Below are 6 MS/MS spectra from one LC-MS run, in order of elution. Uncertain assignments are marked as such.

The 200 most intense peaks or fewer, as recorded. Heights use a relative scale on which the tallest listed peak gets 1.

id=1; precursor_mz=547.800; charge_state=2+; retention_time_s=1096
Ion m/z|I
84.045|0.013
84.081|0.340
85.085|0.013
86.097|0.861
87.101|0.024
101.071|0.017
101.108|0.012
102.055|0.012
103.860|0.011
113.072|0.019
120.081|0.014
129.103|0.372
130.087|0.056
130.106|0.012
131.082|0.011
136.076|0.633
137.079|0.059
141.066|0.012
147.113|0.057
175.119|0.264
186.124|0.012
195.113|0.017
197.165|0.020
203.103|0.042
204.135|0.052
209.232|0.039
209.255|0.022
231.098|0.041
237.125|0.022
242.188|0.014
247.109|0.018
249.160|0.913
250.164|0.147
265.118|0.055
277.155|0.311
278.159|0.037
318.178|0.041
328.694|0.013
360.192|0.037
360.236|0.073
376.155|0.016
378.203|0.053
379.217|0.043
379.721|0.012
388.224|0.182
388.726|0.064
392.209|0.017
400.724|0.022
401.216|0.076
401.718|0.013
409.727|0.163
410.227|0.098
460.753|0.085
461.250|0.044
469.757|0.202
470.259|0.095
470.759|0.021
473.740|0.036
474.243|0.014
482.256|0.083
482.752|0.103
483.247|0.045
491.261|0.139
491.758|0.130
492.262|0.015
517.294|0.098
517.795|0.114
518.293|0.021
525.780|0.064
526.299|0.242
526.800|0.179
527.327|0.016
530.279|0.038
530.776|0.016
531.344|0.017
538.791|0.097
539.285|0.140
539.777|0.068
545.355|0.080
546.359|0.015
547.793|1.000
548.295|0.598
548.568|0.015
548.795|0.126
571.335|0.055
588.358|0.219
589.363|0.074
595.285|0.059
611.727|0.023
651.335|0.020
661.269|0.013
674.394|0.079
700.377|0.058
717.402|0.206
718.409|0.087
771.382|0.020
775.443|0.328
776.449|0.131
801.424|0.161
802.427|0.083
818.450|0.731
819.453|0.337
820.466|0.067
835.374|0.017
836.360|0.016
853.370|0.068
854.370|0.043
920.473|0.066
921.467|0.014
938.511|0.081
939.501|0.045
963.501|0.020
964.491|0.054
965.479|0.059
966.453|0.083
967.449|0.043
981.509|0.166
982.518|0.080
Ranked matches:
1. IYTEGK(+43.01)GKR, 80%
2. IYTEGKGK(+43.01)R, 10%
Too few site-determining ions to place the modification firmly.
Precursor neutral mass: 1093.585 Da
Fragment ions, taking the likeliest candidate:
* 175.119 = y1+
* 360.236 = y3+
* 588.358 = y5+
* 717.402 = y6+
* 818.450 = y7+
* 409.727 = y7++
* 981.509 = y8+
* 491.261 = y8++
* 277.155 = b2+
* 378.203 = b3+
* 571.335 = y5-NH3+
* 700.377 = y6-NH3+
* 801.424 = y7-NH3+
* 400.724 = y7-H2O++
* 401.216 = y7-NH3++
* 963.501 = y8-H2O+
* 964.491 = y8-NH3+
* 482.256 = y8-H2O++
* 482.752 = y8-NH3++
* 360.192 = b3-H2O+
* 249.160 = a2+
* 539.285 = precursor-NH3++
* 186.124 = internal GK
* 203.103 = internal TE-CO
* 231.098 = internal TE
* 237.125 = internal YT-CO
* 247.109 = internal YT-H2O
* 265.118 = internal YT
* 84.045 = Imm-E-H2O
* 84.081 = Imm-K-NH3
* 86.097 = Imm-L/I
* 101.108 = Imm-K
* 102.055 = Imm-E
* 136.076 = Imm-Y
* 85.085 = Imm-K-NH3 isotope
* 87.101 = Imm-L/I isotope
* 137.079 = Imm-Y isotope
* 250.164 = a2+ isotope
* 278.159 = b2+ isotope
* 401.718 = y7-NH3++ isotope
* 410.227 = y7++ isotope
* 491.758 = y8++ isotope
* 492.262 = y8++ 2nd isotope
* 589.363 = y5+ isotope
* 718.409 = y6+ isotope
* 802.427 = y7-NH3+ isotope
* 819.453 = y7+ isotope
* 982.518 = y8+ isotope

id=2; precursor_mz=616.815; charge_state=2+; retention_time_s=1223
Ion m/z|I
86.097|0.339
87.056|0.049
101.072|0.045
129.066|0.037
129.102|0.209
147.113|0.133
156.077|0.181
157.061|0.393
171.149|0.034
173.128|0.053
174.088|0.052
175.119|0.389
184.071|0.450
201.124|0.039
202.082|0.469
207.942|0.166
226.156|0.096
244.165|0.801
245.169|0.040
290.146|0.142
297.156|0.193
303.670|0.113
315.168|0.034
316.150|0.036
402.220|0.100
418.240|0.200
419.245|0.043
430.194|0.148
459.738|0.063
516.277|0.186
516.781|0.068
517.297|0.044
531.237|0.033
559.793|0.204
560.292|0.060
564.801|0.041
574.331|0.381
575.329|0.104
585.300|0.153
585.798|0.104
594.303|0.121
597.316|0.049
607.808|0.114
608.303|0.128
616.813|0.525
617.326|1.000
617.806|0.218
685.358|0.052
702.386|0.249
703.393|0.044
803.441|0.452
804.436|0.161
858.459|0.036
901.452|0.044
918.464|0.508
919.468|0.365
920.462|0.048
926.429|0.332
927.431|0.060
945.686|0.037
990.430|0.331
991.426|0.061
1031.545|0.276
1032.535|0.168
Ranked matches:
1. (+57.02)-GSLDTQGVKDR, 90%
PTMs: carbamidomethylation on the N-terminus | Monoisotopic mass: 1231.6157 Da | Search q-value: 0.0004 | From protein: Small ribosomal subunit protein uS12 (rpsL, A0A081V0Z1) | Precursor neutral mass: 1231.615 Da | Order taken from the database: G7-V8
Fragment ions:
* 175.119 = y1+
* 290.146 = y2+
* 418.240 = y3+
* 574.331 = y5+
* 702.386 = y6+
* 803.441 = y7+
* 402.220 = y7++
* 918.464 = y8+
* 459.738 = y8++
* 1031.545 = y9+
* 516.277 = y9++
* 559.793 = y10++
* 202.082 = b2+
* 315.168 = b3+
* 430.194 = b4+
* 531.237 = b5+
* 685.358 = y6-NH3+
* 184.071 = b2-H2O+
* 297.156 = b3-H2O+
* 87.056 = a1+
* 174.088 = a2+
* 607.808 = precursor-H2O++
* 608.303 = precursor-NH3++
* 616.813 = precursor++
* 173.128 = internal SL-CO
* 201.124 = internal SL
* 316.150 = internal SLD
* 86.097 = Imm-L/I
* 101.072 = Imm-Q
* 419.245 = y3+ isotope
* 516.781 = y9++ isotope
* 560.292 = y10++ isotope
* 703.393 = y6+ isotope
* 919.468 = y8+ isotope

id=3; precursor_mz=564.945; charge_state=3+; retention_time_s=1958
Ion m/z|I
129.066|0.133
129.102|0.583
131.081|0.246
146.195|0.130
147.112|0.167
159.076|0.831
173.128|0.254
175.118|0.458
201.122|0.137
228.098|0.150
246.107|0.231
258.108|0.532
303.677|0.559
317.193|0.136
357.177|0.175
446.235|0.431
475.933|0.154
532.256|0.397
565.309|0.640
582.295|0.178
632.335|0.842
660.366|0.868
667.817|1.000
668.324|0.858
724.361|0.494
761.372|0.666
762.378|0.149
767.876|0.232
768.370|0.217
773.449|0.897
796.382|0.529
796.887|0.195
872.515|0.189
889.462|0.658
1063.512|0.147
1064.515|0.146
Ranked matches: no confident match
Precursor neutral mass: 1691.813 Da

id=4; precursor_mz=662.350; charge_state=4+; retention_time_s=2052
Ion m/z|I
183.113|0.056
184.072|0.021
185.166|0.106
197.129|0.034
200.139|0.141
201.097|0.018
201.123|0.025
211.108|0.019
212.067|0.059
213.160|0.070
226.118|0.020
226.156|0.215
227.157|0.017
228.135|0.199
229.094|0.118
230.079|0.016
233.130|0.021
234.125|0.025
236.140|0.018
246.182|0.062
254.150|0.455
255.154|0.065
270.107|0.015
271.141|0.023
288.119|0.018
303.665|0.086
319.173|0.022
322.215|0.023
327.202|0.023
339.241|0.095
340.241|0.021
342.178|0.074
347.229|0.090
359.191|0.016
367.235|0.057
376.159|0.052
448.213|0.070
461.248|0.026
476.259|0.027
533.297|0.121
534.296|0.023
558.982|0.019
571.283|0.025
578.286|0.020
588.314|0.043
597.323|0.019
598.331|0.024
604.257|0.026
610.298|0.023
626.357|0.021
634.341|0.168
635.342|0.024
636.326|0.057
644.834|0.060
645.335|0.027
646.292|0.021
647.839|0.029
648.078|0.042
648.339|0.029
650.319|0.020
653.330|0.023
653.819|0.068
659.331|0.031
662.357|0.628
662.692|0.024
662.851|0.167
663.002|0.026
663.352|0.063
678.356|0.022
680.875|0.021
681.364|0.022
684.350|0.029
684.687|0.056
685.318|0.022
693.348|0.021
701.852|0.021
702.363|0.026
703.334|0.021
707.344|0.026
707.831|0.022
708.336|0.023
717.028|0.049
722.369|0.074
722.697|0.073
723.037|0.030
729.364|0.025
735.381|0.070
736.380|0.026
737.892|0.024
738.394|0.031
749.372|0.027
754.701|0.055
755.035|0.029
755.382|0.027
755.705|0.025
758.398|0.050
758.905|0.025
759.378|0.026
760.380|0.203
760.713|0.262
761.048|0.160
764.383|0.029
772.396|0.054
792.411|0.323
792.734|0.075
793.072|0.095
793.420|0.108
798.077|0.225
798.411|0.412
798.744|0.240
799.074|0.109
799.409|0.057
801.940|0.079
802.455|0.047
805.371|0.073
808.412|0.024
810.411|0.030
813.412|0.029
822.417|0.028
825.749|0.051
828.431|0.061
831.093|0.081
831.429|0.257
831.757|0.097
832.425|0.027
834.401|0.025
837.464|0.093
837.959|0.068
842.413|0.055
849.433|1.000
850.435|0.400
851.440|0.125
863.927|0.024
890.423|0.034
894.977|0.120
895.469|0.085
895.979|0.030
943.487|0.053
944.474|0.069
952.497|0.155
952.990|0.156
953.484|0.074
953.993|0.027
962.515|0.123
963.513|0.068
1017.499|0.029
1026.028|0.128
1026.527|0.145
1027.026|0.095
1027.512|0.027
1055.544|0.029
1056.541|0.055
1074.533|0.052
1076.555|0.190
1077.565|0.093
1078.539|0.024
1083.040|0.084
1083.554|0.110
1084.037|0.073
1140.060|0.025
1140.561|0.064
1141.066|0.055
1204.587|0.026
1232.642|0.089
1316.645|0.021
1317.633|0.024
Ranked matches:
1. GPVLNNFDDTKNKGINIGGASGETVK as its M+1 isotope, 85%
PTMs: none | Monoisotopic mass: 2644.3457 Da | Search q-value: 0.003 | From protein: Peptidase (WK67_12730, A0AAU8UGQ1) | Precursor neutral mass: 2645.371 Da (M+1 peak) | Order taken from the database: T10-K13, G14-S21, G22-E23, V25-K26
Fragment ions:
* 246.182 = y2+
* 347.229 = y3+
* 533.297 = y5+
* 837.464 = y17++
* 894.977 = y18++
* 952.497 = y19++
* 1026.028 = y20++
* 684.350 = y20+++
* 1083.040 = y21++
* 1140.060 = y22++
* 760.380 = y22+++
* 798.077 = y23+++
* 831.093 = y24+++
* 647.839 = y25++++
* 254.150 = b3+
* 367.235 = b4+
* 722.369 = b13++
* 943.487 = y19-H2O++
* 1017.499 = y20-NH3++
* 1074.533 = y21-NH3++
* 236.140 = b3-H2O+
* 578.286 = b6-NH3+
* 798.411 = b15-H2O++
* 1076.555 = b22-H2O++
* 226.156 = a3+
* 339.241 = a4+
* 228.135 = internal IGG
* 270.107 = internal GET-H2O
* 288.119 = internal GET
* 327.202 = internal VLN
* 342.178 = internal LNN
* 227.157 = a3+ isotope
* 255.154 = b3+ isotope
* 340.241 = a4+ isotope
* 534.296 = y5+ isotope
* 684.687 = y20+++ isotope
* 760.713 = y22+++ isotope
* 761.048 = y22+++ 2nd isotope
* 831.429 = y24+++ isotope
* 831.757 = y24+++ 2nd isotope
* 837.959 = y17++ isotope
* 1026.527 = y20++ isotope
* 1027.026 = y20++ 2nd isotope
* 1140.561 = y22++ isotope
* 1141.066 = y22++ 2nd isotope

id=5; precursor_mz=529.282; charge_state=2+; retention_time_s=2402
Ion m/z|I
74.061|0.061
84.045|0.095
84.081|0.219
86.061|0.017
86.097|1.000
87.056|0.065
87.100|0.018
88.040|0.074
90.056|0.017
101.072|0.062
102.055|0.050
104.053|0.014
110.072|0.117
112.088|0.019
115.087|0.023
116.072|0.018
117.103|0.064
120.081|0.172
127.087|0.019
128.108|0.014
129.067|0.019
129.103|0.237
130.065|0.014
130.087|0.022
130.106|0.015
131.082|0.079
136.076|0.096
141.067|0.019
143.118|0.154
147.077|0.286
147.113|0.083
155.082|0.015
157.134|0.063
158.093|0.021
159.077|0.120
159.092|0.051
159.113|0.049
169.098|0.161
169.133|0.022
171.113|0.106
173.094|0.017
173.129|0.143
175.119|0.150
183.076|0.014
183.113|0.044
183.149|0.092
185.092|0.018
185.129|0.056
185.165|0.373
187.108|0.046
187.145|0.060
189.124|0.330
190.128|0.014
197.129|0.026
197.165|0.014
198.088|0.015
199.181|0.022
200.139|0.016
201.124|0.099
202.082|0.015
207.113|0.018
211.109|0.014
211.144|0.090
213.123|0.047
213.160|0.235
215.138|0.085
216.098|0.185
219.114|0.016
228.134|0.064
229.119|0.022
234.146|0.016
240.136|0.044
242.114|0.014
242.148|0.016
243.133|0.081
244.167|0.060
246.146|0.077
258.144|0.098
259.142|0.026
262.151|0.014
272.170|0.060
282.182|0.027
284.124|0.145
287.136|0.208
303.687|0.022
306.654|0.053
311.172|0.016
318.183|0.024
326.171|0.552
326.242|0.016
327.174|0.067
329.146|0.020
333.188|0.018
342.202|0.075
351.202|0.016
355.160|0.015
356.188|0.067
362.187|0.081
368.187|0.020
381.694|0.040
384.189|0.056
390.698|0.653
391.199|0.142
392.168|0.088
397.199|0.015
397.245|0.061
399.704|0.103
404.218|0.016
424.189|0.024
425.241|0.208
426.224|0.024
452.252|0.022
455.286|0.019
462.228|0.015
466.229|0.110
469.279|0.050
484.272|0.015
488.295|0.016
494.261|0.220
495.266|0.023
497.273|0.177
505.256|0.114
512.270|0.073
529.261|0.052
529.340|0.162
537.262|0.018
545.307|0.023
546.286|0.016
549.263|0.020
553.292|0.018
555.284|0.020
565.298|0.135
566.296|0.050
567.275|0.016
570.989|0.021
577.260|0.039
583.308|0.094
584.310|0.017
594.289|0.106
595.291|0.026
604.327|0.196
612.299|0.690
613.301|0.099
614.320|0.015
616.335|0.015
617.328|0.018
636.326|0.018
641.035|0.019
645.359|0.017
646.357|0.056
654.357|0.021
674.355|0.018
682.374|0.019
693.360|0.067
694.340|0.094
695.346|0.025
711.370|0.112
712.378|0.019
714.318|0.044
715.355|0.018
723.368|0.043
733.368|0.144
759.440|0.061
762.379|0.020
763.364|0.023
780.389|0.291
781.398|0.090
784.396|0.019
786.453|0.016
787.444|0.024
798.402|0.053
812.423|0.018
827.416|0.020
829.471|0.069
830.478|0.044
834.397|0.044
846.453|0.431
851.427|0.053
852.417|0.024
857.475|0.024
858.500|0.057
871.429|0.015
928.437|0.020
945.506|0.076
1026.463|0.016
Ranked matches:
1. (+57.02)-TGAPLDVSAVA, 80%
Precursor neutral mass: 1056.549 Da
Fragment ions:
* 90.056 = y1+
* 189.124 = y2+
* 159.077 = b1+
* 216.098 = b2+
* 287.136 = b3+
* 384.189 = b4+
* 497.273 = b5+
* 612.299 = b6+
* 711.370 = b7+
* 798.402 = b8+
* 171.113 = y2-H2O+
* 242.148 = y3-H2O+
* 198.088 = b2-H2O+
* 594.289 = b6-H2O+
* 693.360 = b7-H2O+
* 780.389 = b8-H2O+
* 851.427 = b9-H2O+
* 131.082 = a1+
* 259.142 = a3+
* 469.279 = a5+
* 584.310 = a6+
* 240.136 = internal VSA-H2O
* 258.144 = internal VSA
* 282.182 = internal APL
* 326.171 = internal PLD
* 425.241 = internal PLDV
* 512.270 = internal PLDVS
* 583.308 = internal PLDVSA
* 74.061 = Imm-T
* 86.097 = Imm-L/I
* 88.040 = Imm-D
* 87.100 = Imm-L/I isotope
* 190.128 = y2+ isotope
* 327.174 = internal PLD isotope
* 595.291 = b6-H2O+ isotope
* 613.301 = b6+ isotope
* 712.378 = b7+ isotope
* 781.398 = b8-H2O+ isotope

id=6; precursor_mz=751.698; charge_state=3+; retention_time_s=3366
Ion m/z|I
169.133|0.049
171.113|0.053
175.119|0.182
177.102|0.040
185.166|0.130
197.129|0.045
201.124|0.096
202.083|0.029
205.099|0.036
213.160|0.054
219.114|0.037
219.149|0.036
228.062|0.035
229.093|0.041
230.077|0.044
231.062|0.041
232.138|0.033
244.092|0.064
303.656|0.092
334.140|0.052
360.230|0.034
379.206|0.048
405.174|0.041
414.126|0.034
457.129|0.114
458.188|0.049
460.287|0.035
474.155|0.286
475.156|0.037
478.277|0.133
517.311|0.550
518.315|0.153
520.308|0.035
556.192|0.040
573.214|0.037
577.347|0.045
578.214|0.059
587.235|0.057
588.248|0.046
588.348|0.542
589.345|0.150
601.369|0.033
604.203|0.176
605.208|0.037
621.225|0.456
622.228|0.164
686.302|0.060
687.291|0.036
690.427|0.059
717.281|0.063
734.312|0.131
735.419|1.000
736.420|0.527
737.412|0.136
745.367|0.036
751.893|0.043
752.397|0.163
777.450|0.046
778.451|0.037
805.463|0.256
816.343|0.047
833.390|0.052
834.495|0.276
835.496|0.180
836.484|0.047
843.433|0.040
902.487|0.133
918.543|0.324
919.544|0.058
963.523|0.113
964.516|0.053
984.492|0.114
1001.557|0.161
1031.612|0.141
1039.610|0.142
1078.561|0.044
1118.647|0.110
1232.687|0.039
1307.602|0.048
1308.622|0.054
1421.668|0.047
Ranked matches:
1. (+43.01)-SDNNFLVIDDNEVFAGTLAR, 85%
PTMs: carbamylation on the N-terminus | Monoisotopic mass: 2252.0709 Da | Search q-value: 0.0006 | Precursor neutral mass: 2252.072 Da | Order taken from the database: S1-N4, D9-N11, T17-A19
Fragment ions:
* 175.119 = y1+
* 460.287 = y4+
* 517.311 = y5+
* 588.348 = y6+
* 735.419 = y7+
* 834.495 = y8+
* 963.523 = y9+
* 1307.602 = y12+
* 474.155 = b4+
* 621.225 = b5+
* 734.312 = b6+
* 833.390 = b7+
* 228.062 = b2-H2O+
* 457.129 = b4-NH3+
* 604.203 = b5-NH3+
* 717.281 = b6-NH3+
* 816.343 = b7-NH3+
* 185.166 = internal LV-CO
* 202.083 = internal DN-CO
* 213.160 = internal LV
* 219.114 = internal FA
* 229.093 = internal NN
* 230.077 = internal DN
* 231.062 = internal DD
* 244.092 = internal NE
* 360.230 = internal FLV
* 458.188 = internal IDDN
* 475.156 = b4+ isotope
* 518.315 = y5+ isotope
* 605.208 = b5-NH3+ isotope
* 622.228 = b5+ isotope
* 736.420 = y7+ isotope
* 835.496 = y8+ isotope

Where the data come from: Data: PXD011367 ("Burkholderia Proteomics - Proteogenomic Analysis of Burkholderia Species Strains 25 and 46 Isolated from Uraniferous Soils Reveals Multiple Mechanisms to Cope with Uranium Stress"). Taxon: Burkholderia sp. H5.7(2011). Sample details: strain: SRS-46; genome: SAMN08567954; material: cells; treatment: uranyl nitrate; dose: 1000 µM uranium; time: 1 day; medium: 4 M medium with 0.04% yeast extract. Protease: trypsin. Source instrument: Q Exactive.